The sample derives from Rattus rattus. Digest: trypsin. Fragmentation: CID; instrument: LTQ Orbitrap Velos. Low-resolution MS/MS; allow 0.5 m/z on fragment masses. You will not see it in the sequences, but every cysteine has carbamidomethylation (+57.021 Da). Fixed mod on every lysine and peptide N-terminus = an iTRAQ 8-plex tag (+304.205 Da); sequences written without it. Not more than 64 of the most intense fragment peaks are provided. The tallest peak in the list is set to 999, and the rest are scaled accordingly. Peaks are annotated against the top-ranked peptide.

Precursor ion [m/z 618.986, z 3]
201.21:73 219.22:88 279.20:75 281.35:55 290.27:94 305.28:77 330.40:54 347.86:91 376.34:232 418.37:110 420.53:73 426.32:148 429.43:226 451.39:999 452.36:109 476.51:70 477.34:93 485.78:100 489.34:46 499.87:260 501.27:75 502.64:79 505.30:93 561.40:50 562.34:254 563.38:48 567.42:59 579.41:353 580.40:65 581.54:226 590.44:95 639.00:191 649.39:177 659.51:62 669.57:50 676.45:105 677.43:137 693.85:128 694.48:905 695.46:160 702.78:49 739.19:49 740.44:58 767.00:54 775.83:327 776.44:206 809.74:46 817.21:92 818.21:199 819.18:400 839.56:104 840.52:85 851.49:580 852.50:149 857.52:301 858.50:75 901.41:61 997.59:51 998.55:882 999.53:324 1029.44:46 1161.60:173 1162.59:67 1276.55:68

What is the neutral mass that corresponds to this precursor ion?
In daltons, 1853.936, from (m/z − 1.00728) × 3.

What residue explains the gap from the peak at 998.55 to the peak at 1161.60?
The gap is 163.05, which matches tyrosine (Y), residue mass 163.06.

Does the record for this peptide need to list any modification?
Yes, modified as follows: oxidation on W5.

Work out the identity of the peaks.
{"290.27": "y2(2+)", "347.86": "y3(2+)", "376.34": "b1", "426.32": "b5(2+)", "429.43": "y4(2+)", "451.39": "y1", "452.36": "y1 isotope", "477.34": "b2", "499.87": "b6(2+)", "561.40": "y2-H2O", "562.34": "y2-NH3", "563.38": "y2-NH3 isotope", "579.41": "y2", "580.40": "y2 isotope", "581.54": "b7(2+)", "639.00": "b8(2+)", "649.39": "b4", "676.45": "y3-H2O", "677.43": "y3-NH3", "693.85": "b9-H2O(2+)", "694.48": "y3", "695.46": "y3 isotope", "740.44": "y9(2+)", "839.56": "y4-H2O", "851.49": "b5", "852.50": "b5 isotope", "857.52": "y4", "858.50": "y4 isotope", "998.55": "b6", "999.53": "b6 isotope", "1161.60": "b7", "1162.59": "b7 isotope", "1276.55": "b8"}

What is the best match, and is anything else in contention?
ATGDW[+15.9949]FYDQK
Est. probability: 90%

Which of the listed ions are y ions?
y1, y2, y3, y4 and y9.

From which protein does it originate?
Synaptotagmin-like protein 4 (Sytl4, Q8VHQ7, Rattus norvegicus), residues 114 to 123.

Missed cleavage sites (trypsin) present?
The peptide contains none.

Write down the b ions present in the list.
b1, b2, b4, b5, b6, b7 and b8.